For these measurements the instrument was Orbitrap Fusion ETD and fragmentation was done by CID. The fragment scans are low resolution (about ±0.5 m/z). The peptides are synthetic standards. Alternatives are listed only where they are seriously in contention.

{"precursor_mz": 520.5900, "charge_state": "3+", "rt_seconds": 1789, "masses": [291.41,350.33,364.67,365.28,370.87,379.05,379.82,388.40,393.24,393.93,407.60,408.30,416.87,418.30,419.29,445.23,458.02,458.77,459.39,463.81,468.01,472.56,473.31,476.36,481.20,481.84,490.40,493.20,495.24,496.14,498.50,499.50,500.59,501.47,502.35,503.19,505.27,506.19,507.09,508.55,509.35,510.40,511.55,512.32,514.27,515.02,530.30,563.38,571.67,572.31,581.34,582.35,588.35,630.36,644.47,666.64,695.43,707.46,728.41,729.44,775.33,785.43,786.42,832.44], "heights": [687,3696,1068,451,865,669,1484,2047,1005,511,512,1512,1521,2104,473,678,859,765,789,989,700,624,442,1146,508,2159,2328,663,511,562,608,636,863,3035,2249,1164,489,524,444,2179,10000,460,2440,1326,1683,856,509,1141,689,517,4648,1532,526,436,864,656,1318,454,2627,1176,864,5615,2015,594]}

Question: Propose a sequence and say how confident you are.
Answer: GKNTENMGFYGTLK, probability 99%

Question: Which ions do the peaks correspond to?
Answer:
mz,ion
785.43,y7
581.34,y5
728.41,y6
490.40,b9^2+
418.30,y4
388.40,b7^2+
786.42,y7 13C
582.35,y5 13C
416.87,b8^2+
729.44,y6 13C
364.67,y6^2+
393.24,y7^2+
644.47,b6
775.33,b7
832.44,b8
530.30,b5
419.29,y4 13C
707.46,b13^2+

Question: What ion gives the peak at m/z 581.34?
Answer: The peak at m/z 581.34 belongs to y5, i.e. the last 5 residues (YGTLK), charge 1+.

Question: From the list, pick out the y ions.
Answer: y4, y5, y6 and y7.

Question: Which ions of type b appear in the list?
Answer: b5, b6, b7, b8, b9 and b13.